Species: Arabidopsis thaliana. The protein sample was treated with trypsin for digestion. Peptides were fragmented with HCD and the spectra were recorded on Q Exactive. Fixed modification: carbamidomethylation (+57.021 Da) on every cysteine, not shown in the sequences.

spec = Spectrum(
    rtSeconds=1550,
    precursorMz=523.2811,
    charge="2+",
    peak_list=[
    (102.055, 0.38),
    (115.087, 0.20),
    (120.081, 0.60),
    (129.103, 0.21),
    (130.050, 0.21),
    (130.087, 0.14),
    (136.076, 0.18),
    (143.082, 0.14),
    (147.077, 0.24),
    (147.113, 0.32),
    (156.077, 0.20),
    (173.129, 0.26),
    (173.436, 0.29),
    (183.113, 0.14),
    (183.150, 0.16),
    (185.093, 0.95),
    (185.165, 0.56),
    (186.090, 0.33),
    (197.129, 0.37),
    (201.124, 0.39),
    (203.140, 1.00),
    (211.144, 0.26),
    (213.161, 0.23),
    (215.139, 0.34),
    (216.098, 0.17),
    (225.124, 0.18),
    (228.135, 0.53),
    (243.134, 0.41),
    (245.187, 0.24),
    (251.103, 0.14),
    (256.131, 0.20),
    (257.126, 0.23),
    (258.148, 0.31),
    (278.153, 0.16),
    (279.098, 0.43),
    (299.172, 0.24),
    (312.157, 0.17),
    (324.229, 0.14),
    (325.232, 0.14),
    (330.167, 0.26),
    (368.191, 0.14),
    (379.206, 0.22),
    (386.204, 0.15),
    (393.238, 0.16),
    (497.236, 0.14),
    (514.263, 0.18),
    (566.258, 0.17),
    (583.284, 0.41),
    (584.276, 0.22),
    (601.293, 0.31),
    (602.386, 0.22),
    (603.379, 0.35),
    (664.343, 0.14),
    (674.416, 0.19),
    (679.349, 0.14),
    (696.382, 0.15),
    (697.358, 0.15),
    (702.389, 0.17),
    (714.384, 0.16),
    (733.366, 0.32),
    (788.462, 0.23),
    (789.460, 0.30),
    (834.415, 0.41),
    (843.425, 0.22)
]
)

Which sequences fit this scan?
LNASQSLELA, probability 99%

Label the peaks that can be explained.
imm. E (102.055) | y2 (203.140) | b2 (228.135) | b3 (299.172) | int. SLE-H2O (312.157) | int. SLE (330.167) | b4-H2O (368.191) | b4 (386.204) | b5-NH3 (497.236) | b5 (514.263) | b6-H2O (583.284) | b6 (601.293) | b7-NH3 (697.358) | b7 (714.384) | b8 (843.425)

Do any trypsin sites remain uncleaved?
The peptide contains none.

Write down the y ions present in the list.
y2.

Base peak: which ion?
The signal at m/z 203.140 is annotated y2: the last 2 residues (LA), charge 1+.

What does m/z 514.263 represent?
The identity of the m/z 514.263 peak is b5: the first 5 residues (LNASQ), charge 1+.